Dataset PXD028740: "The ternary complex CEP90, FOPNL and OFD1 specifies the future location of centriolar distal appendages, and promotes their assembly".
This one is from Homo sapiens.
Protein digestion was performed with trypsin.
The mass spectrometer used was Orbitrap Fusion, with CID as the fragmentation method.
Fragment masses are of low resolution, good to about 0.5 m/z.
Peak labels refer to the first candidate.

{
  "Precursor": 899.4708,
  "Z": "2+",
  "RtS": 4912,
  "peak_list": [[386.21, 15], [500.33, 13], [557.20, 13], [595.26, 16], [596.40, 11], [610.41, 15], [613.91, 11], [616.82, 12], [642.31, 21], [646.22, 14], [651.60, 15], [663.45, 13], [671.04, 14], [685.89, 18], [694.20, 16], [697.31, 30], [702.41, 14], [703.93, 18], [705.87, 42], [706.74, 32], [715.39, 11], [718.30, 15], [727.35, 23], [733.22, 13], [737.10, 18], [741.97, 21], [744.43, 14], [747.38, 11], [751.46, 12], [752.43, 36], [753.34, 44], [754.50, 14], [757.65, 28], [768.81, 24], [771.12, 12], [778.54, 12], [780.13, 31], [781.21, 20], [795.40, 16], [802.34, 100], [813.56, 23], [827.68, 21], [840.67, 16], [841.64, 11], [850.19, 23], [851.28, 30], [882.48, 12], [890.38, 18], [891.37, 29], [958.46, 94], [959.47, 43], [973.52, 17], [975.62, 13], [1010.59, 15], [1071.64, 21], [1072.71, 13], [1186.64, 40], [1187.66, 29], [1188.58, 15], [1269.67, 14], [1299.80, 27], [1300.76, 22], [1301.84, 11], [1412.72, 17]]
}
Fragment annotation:
| m/z | ion |
|---|---|
| 747.38 | y8 |
| 958.46 | y10 +PN |
| 1071.64 | y11 +L |
| 1186.64 | y12 +D |
| 1299.80 | y13 +L |
| 1412.72 | y14 +L |
| 386.21 | b5 |
| 727.35 | b8 +LLD |
| 840.67 | b9 +L |
| 890.38 | parent-H2O^2 |
| 959.47 | y10+i |
| 1072.71 | y11+i |
| 1187.66 | y12+i |
| 1300.76 | y13+i |
Putative IDs:
1. GASAVLLDLPNSGGEAQAK (0.80)
Measured neutral mass: 1796.927 Da